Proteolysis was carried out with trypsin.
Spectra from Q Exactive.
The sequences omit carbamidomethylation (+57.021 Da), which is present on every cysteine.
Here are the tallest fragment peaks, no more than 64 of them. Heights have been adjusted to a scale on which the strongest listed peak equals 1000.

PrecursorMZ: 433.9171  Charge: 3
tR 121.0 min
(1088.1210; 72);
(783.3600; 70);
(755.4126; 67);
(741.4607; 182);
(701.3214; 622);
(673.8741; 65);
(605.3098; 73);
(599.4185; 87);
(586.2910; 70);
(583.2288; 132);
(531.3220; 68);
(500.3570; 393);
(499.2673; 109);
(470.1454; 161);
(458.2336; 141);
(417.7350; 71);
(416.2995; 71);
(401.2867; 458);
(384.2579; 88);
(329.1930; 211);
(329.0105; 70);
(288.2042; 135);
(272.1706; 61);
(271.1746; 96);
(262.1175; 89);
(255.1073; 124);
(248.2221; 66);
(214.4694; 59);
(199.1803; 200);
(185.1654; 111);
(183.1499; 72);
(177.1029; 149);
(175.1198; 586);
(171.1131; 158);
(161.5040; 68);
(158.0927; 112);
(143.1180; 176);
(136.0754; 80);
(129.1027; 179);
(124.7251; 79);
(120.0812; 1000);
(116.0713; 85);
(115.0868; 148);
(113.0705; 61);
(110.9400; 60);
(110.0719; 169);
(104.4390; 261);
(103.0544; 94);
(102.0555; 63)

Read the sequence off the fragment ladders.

The neutral mass of the precursor (m/z 433.9171, 3+) is 1298.729 Da.

For the y series, read from the C-terminus and start from water plus a proton (19.018):
y1 175.1198: +156.1020 = R
y2 288.2042: +113.0844 = L/I
y3 401.2867: +113.0825 = L/I
y4 500.3570: +99.0703 = V
y5 599.4185: +99.0615 = V
What remains between the final y ion and the whole peptide (MH+)? 700.32 = a stretch of undetermined residues

b ladder as read from the N-terminus, with a proton (1.007) as the base:
b? 499.2673: +498.2600 = a stretch of undetermined residues
b? 586.2910: +87.0237 = S
b? 701.3214: +115.0304 = D

That gives (498.2600 Da)SDVVLLR; these steps do not settle the rest. I and L are not distinguished.

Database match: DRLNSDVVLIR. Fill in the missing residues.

DRLN accounts for the 498.2600 gap (calc. 498.255).
Calculated mass 1298.731 Da; observed 1298.729 Da.

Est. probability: 0.99
Fragment annotation: 158.0927 y1-NH3+, 175.1198 y1+, 255.1073 b2-NH3+, 271.1746 y2-NH3+, 288.2042 y2+, 384.2579 y3-NH3+, 401.2867 y3+, 499.2673 b4+, 500.3570 y4+, 586.2910 b5+, 599.4185 y5+, 701.3214 b6+, 783.3600 b7-NH3+
Probable second peptide in the scan: DCHGLLFEGPR/3 at m/z 434.21, with 272.1706 y2+, 329.1930 y3+, 458.2336 y4+, 470.1454 b4+, 583.2288 b5+, 605.3098 y5+